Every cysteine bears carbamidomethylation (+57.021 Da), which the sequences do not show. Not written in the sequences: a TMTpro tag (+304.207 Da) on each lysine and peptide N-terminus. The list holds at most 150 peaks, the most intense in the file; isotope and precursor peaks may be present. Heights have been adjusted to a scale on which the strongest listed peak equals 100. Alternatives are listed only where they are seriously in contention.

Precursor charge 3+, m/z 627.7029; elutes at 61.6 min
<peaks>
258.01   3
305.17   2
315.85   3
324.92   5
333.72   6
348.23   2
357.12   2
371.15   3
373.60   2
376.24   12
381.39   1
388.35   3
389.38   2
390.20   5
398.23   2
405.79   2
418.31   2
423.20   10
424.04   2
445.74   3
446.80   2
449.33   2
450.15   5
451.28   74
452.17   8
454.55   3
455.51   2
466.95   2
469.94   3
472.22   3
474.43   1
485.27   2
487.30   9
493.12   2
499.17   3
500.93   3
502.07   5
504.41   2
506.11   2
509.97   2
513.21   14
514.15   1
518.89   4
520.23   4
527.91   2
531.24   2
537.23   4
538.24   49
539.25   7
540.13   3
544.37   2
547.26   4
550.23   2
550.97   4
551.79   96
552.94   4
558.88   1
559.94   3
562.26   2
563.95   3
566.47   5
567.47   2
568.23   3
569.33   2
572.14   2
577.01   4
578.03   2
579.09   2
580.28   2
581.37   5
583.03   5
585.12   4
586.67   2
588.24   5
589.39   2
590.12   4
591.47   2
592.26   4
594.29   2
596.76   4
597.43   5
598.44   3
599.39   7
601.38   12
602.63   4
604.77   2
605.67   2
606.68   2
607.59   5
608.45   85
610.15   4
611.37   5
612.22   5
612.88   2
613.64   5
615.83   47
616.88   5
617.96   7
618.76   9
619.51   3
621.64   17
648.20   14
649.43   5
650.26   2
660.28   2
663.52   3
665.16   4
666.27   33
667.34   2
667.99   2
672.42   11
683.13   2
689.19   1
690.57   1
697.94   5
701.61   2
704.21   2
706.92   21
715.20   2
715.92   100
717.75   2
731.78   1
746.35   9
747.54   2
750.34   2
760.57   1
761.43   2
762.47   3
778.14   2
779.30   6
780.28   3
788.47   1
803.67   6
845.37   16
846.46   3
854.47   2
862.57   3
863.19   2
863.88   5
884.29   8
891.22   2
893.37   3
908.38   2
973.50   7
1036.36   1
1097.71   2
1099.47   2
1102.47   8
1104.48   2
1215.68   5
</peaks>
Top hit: LEAQVQELQSK
Match probability: 99%
Elemental formula: C70[13C]14H143N17[15N]4O26
Error: +0.2 ppm
Share of listed intensity explained: 58%
Cleavages seen: 8 of 10
From protein: Myosin-11 (MYH11, P35749)
Location: 1257-1267
Species: Homo sapiens
Labelled peaks: 451.28 = y1, 538.24 = y2, 666.27 = y3, 779.30 = y4, 568.23 = y7++, 547.26 = b2, 746.35 = b4, 845.37 = b5, 423.20 = b5++, 973.50 = b6, 487.30 = b6++, 1102.47 = b7, 551.79 = b7++, 1215.68 = b8, 608.45 = b8++, 672.42 = b9++, 715.92 = b10++, 520.23 = y2-H2O, 648.20 = y3-H2O, 706.92 = b10-H2O++, 621.64 = precursor-H2O+++, 452.17 = y1 M+1, 539.25 = y2 M+1, 667.34 = y3 M+1, 747.54 = b4 M+1, 780.28 = y4 M+1, 846.46 = b5 M+1

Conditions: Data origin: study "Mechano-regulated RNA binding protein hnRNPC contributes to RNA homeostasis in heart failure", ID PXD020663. Sample: Homo sapiens. Proteolysis: trypsin. Instrument and fragmentation method: Orbitrap Fusion Lumos, CID. Fragment m/z values are accurate only to about 0.5.